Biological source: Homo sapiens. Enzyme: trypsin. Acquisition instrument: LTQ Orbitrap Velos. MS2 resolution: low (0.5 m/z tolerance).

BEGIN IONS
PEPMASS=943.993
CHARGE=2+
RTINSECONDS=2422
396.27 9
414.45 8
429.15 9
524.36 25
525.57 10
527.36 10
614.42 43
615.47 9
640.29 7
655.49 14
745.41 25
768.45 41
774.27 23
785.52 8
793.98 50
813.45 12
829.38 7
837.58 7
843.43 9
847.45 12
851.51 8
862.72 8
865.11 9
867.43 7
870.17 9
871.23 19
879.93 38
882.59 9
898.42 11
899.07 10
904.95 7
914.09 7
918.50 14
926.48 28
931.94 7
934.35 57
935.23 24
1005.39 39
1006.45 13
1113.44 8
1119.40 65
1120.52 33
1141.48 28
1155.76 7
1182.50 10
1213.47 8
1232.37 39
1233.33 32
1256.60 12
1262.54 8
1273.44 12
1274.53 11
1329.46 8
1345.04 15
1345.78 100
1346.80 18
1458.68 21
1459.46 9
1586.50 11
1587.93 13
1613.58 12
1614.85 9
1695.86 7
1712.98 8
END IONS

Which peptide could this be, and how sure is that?
KGDKILLNAC[Carbamidomethyl]C[Carbamidomethyl]PGWVR
Estimated confidence: confident

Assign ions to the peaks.
429.15 = b(4), 524.36 = b(5)-H2O, 614.42 = y(5), 615.47 = y(5) M+1, 655.49 = b(6), 768.45 = b(7), 774.27 = y(6), 793.98 = y(13)++, 851.51 = y(14)++, 879.93 = y(15)++, 882.59 = b(8), 934.35 = y(7), 1005.39 = y(8), 1006.45 = y(8) M+1, 1113.44 = b(10), 1119.40 = y(9), 1120.52 = y(9) M+1, 1232.37 = y(10), 1233.33 = y(10) M+1, 1256.60 = b(11)-NH3, 1345.78 = y(11), 1346.80 = y(11) M+1, 1458.68 = y(12), 1695.86 = b(15)-NH3

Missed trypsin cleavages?
Uncut after K1 and K4; total 2.

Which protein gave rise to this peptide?
Carbonyl reductase [NADPH] 1 (CBR1, P16152), residues 217 to 232.